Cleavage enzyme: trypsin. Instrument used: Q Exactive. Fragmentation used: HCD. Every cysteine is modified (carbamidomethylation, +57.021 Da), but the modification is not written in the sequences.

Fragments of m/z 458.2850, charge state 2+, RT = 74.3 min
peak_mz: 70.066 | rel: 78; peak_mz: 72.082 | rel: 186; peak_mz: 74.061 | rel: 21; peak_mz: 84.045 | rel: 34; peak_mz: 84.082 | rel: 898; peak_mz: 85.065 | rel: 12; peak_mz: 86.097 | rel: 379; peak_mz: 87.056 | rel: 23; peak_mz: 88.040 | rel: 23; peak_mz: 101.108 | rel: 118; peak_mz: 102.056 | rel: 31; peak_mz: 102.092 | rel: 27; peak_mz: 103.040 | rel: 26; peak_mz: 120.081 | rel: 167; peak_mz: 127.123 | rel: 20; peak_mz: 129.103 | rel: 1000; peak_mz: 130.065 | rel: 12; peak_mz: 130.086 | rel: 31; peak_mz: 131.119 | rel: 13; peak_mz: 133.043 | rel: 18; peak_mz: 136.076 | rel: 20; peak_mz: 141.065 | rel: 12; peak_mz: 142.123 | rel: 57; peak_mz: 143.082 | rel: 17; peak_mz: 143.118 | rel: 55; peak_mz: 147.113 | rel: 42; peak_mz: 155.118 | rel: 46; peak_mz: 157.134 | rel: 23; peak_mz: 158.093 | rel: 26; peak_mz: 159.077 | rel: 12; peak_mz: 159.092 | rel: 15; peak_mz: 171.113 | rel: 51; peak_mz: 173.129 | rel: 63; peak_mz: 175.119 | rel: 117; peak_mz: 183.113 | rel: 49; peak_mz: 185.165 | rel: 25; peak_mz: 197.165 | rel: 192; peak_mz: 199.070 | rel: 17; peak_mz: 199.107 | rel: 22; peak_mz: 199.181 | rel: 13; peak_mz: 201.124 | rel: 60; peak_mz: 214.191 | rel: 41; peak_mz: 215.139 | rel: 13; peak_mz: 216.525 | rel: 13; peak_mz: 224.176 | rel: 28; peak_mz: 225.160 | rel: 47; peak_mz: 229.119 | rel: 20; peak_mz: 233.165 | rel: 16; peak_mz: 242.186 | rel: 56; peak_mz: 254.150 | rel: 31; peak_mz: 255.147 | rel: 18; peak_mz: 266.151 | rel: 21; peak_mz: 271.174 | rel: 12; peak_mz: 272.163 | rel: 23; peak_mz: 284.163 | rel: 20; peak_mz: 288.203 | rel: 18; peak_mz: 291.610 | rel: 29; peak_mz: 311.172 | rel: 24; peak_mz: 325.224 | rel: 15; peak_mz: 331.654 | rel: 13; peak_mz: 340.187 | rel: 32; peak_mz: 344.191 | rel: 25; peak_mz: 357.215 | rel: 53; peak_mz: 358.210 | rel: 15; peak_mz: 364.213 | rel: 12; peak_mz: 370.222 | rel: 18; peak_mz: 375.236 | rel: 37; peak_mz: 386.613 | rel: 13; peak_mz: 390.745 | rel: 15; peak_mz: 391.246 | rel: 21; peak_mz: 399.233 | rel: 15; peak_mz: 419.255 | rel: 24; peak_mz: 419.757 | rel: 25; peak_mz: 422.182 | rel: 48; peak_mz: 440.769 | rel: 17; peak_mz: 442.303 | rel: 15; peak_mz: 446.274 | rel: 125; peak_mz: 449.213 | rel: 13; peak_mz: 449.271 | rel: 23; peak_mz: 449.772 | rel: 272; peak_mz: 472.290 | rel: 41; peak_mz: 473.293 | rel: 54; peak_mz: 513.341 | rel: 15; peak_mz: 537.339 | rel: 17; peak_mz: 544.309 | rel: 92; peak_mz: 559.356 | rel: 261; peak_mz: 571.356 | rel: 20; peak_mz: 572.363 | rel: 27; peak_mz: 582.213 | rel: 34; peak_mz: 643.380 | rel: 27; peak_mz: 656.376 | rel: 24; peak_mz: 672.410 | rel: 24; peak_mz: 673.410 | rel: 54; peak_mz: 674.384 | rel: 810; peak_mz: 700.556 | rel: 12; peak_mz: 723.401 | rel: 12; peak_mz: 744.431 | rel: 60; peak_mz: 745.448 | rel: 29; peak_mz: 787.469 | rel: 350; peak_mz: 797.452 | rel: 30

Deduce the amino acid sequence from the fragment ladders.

Precursor: m/z 458.2850; charge: 2+; neutral mass: 914.555 Da.

y series from the C-terminal end, starting value H2O + H+ (19.018):
y1 175.119: +156.101 = R
y2 288.203: +113.084 = L/I
y3 375.236: +87.033 = S
y4 446.274: +71.038 = A
y5 559.356: +113.082 = L/I
y6 674.384: +115.028 = D
y7 787.469: +113.085 = L/I
MH+ exceeds the last y ion by 128.09, corresponding to K

Reading the b ions from the N-terminus, with a proton (1.007) as the start:
b2 242.186: +241.179 = a gap that may be K + L/I (this step gives no order)
b3 357.215: +115.029 = D

Match: KIDLASIR, calculated mass 914.555 Da. The mass differences alone cannot distinguish L from I.

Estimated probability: 0.99
Peak assignments:
84.082 → K-17 immonium
86.097 → L/I immonium
88.040 → D immonium
101.108 → a1
158.093 → y1-17
175.119 → y1
214.191 → a2
224.176 → b2-18
225.160 → b2-17
242.186 → b2
254.150 → internal-LAS-18
271.174 → b5^2
272.163 → internal-LAS
288.203 → y2
340.187 → b3-17
357.215 → b3
358.210 → y3-17
375.236 → y3
446.274 → y4
449.772 → parent-17^2
559.356 → y5
656.376 → y6-18
674.384 → y6
787.469 → y7